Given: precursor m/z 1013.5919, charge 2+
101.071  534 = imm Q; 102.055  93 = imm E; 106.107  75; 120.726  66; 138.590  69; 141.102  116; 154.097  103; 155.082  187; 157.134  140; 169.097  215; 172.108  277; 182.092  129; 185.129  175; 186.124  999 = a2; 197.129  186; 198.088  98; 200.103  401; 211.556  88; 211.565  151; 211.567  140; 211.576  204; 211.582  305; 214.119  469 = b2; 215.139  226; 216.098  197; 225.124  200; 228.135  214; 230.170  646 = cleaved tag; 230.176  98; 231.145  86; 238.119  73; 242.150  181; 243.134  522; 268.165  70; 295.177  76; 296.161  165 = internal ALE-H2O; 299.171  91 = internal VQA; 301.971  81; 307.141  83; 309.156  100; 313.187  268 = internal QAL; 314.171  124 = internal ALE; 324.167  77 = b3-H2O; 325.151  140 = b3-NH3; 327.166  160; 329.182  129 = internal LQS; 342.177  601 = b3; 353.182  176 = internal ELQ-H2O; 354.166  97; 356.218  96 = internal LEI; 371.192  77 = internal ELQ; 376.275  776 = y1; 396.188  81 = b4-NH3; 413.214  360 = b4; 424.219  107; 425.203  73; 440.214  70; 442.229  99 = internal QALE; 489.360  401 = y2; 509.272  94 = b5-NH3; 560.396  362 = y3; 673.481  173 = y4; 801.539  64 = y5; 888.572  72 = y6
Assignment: NVQALEIELQSQLALK(+229.16)
Chance of being right: 0.99
Lower-ranked matches: -
PTMs: a TMT 6/10/11-plex tag on K16 | Precursor mass error: +1.0 ppm | Cleavages seen: 9 of 15 | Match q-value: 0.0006 | Taxon: Homo sapiens | Measured neutral mass: 2025.169 Da

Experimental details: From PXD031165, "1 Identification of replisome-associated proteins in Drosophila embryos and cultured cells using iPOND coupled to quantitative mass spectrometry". The specimen is from Drosophila melanogaster. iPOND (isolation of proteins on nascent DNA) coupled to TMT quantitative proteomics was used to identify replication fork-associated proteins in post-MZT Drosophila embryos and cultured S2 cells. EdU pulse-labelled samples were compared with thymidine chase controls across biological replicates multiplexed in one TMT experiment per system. Sample conditions: material: whole embryos; time: 3-5 h after egg laying (post-MZT); extract: iPOND streptavidin pull-down of EdU-labelled nascent chromatin; multiplexed conditions: EdU pulse and thymidine chase replicates. The sample was digested using trypsin. Fragmentation mode: HCD.